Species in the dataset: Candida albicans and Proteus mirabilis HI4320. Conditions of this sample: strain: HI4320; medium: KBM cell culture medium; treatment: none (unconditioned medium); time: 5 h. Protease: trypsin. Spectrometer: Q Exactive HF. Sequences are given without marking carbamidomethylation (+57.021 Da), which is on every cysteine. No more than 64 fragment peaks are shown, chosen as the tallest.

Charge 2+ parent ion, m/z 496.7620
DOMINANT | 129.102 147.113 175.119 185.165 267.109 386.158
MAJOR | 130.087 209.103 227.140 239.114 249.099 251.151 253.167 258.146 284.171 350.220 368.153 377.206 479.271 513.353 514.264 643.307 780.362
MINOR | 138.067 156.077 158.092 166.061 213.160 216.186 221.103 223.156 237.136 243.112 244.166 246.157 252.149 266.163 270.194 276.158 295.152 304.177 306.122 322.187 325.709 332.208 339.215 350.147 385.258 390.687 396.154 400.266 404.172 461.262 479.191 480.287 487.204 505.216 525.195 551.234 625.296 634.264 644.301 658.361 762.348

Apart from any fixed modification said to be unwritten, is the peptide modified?
No.

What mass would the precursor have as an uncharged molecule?
991.509 Da, obtained as 2 × (m/z − 1.00728).

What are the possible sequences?
LVHEHTEK
Confidence in the match: very strong, 99%

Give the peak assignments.
129.102 is y1-H2O, 130.087 is y1-NH3, 147.113 is y1, 185.165 is a2, 213.160 is b2, 258.146 is y2-H2O, 276.158 is y2, 332.208 is b3-H2O, 350.220 is b3, 377.206 is y3, 386.158 is internal HEH-H2O, 390.687 is y6++, 404.172 is internal HEH, 505.216 is internal HEHT, 514.264 is y4, 625.296 is y5-H2O, 643.307 is y5, 762.348 is y6-H2O, 780.362 is y6